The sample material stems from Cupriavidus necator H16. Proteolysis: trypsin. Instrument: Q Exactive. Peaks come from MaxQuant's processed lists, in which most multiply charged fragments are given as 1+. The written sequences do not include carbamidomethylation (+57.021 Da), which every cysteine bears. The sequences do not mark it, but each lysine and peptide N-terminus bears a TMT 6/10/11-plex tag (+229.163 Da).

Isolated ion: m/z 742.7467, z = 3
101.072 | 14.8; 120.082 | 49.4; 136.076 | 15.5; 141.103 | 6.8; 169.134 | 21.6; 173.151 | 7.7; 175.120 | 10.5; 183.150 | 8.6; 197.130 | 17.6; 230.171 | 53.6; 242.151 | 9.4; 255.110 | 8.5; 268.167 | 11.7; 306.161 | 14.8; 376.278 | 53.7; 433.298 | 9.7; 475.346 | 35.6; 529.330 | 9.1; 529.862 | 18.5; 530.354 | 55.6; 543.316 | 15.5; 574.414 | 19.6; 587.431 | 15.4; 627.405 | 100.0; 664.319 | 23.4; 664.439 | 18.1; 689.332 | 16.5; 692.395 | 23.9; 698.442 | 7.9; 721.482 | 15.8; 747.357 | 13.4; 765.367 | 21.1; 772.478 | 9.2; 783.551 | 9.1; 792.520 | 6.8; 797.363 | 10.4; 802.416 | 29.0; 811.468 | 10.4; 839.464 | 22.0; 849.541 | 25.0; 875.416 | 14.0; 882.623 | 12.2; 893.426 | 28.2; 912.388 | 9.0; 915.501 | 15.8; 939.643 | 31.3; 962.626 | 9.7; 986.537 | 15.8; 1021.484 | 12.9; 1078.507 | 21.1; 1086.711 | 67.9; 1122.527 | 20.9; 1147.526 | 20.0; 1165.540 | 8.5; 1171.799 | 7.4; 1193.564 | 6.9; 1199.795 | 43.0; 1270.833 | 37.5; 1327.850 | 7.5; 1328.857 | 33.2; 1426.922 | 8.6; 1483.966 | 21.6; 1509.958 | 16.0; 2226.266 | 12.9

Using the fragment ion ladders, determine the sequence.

Precursor m/z 742.7467, charge 3+, neutral mass 2225.218 Da.

y ions: C-terminus first, starting mass water plus a proton (19.018):
y1 376.278: +357.260 = K(+229.16)
y2 475.346: +99.068 = V
y3 574.414: +99.068 = V
y4 721.482: +147.068 = F
y5 792.520: +71.038 = A
y6 849.541: +57.021 = G
y7 962.626: +113.085 = L/I
From the last y ion up to MH+: 1263.60 = an open gap

b-ion ladder, read starting at the N-terminus, from a single proton (1.007):
b 664.319: +663.312 = an open gap
b 765.367: +101.048 = T
b 893.426: +128.059 = Q
b 1021.484: +128.058 = Q
b 1078.507: +57.023 = G
b 1165.540: +87.033 = S

b 1165.540 plus y 962.626 differs from the neutral mass plus two protons by 99.07 = V

The steps fix <663.312>TQQGSVLGAFVVK, where a mass stands for residues that they leave open. Mass does not tell L from I, so L stands for either.

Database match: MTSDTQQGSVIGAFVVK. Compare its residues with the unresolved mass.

The gap of 663.312 is [+229.1629]-MTSD, calculated 663.310.
Peptide mass: 2225.213 Da (calculated).

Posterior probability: 0.99
Peak labels:
m/z 376.278: y1
m/z 475.346: y2
m/z 574.414: y3
m/z 721.482: y4
m/z 792.520: y5
m/z 849.541: y6
m/z 962.626: y7
m/z 664.319: b4
m/z 765.367: b5
m/z 893.426: b6
m/z 1021.484: b7
m/z 1078.507: b8
m/z 1165.540: b9
m/z 747.357: b5-H2O
m/z 875.416: b6-H2O
m/z 1147.526: b9-H2O
m/z 242.151: int. IGA
m/z 101.072: immonium Q
m/z 120.082: immonium F
m/z 230.171: intact tag